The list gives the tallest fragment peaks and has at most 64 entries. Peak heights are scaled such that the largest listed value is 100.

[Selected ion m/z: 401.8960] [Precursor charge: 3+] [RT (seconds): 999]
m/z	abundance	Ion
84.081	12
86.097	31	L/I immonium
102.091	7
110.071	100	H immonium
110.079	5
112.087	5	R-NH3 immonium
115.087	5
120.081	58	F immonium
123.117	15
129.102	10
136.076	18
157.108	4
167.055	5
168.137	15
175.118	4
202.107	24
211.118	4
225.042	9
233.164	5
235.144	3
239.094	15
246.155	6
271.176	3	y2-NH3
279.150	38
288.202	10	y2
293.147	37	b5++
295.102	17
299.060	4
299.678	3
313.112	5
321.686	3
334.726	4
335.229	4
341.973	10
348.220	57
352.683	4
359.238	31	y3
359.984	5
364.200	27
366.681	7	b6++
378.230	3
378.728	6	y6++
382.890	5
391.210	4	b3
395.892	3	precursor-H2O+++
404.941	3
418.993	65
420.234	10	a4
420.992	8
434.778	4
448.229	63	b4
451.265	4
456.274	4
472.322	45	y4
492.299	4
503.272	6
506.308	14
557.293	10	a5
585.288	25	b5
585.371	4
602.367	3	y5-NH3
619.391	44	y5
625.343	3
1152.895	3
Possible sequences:
#1 RSFGHFIARL (0.99)
PTMs: none; Chemical formula: C56H86N18O12; Calculated monoisotopic mass: 1202.6673 Da; Matched intensity: 51%; Protein match: Nonsense-mediated mRNA decay factor SMG5 (SMG5, Q9UPR3); Order not shown by the fragments: R1-F3, R9-L10

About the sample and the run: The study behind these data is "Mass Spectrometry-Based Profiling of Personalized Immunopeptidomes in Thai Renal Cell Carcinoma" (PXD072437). The sample was taken from Homo sapiens. Conditions of this sample: material: kidney tumour tissue; clinical group: renal cell carcinoma; extract: HLA class I immunopeptides (W6/32 immunoprecipitation); fraction: 5. Sample preparation did not include digestion with a protease. These spectra were measured on Q Exactive HF.